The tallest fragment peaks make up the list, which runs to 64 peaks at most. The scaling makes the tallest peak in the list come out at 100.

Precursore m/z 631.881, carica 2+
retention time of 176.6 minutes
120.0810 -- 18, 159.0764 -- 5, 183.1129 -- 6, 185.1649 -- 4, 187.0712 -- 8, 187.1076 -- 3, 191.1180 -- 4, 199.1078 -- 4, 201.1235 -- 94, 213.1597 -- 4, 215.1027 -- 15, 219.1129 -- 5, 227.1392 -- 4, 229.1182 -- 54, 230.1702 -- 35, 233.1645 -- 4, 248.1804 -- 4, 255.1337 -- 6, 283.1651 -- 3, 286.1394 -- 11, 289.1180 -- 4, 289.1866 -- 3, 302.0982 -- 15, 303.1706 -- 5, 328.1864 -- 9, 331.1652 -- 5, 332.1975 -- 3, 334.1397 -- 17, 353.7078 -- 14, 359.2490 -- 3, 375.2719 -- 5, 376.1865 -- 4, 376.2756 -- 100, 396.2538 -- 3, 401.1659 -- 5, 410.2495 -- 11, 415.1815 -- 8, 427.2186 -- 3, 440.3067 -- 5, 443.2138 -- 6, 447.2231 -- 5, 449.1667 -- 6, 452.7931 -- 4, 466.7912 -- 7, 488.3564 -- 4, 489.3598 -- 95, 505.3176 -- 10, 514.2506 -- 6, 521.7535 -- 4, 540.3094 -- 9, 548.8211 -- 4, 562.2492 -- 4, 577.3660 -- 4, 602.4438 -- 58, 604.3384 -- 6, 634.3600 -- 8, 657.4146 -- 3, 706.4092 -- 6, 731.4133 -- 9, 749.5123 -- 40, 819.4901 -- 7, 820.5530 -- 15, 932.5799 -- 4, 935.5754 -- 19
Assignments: 376.2756 (y1); 489.3598 (y2); 602.4438 (y3); 749.5123 (y4); 820.5530 (y5); 935.5754 (y6); 229.1182 (b2); 328.1864 (b3); 443.2138 (b4); 514.2506 (b5); 359.2490 (y1-NH3); 201.1235 (a2); 159.0764 (int DA-CO); 185.1649 (int LV-CO); 187.0712 (int DA); 187.1076 (int VD-CO); 191.1180 (int AF-CO); 213.1597 (int LV); 215.1027 (int VD); 219.1129 (int AF); 286.1394 (int VDA); 332.1975 (int AFL); 334.1397 (int DAF); 447.2231 (int DAFL); 120.0810 (imm F); 230.1702 (tag ion)
Best match: DLVDAFLLK[TMT6plex]
Estimated confidence: almost certain
Mods: a TMT 6/10/11-plex tag on K9
Cleavages seen: 7 of 8
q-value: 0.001
Source protein: Cytochrome P450 2S1 (CYP2S1, Q96SQ9)
Position in protein: 267-275
Neutral mass: 1261.747 Da

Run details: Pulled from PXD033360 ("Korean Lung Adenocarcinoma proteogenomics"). Sampled organism(s): Homo sapiens. Experimental condition: material: lung tissue; clinical group: never-smoker lung adenocarcinoma without EGFR or ALK alteration; extract: tryptic peptides, high-pH reversed-phase fraction, global proteome; fraction: 18. Cleavage enzyme: trypsin. Measured on Q Exactive (HCD).